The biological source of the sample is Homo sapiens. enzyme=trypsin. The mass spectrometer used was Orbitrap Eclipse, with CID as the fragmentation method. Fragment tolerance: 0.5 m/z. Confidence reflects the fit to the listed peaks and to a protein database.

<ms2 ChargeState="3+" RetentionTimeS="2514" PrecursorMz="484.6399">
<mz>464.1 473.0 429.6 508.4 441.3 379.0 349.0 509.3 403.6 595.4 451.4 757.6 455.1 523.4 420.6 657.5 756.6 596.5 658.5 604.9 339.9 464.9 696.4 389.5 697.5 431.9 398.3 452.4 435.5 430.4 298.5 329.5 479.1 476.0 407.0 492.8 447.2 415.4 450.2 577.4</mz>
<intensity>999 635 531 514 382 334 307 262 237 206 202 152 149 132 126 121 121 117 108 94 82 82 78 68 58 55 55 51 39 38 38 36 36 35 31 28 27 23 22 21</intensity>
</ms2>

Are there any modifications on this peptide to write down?
Yes. Modification list: a TMTpro tag on the N-terminus and a TMTpro tag on K9.

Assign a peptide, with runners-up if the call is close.
[TMTpro]-AAPLVTSGK[TMTpro]
Reliability: 99%

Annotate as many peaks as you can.
y4-H2O++ = 339.9, y4++ = 349.0, b5++ = 379.0, y5++ = 398.3, b6++ = 429.6, b2+ = 447.2, y1+ = 451.4, y1+ M+1 = 452.4, y6++ = 455.1, b7++ = 473.0, y2+ = 508.4, y3-H2O+ = 577.4, y3+ = 595.4, b4+ = 657.5, y4+ = 696.4, b5+ = 756.6

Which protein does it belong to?
Ubiquitin-associated protein 2 (UBAP2, Q5T6F2), residues 784 to 792.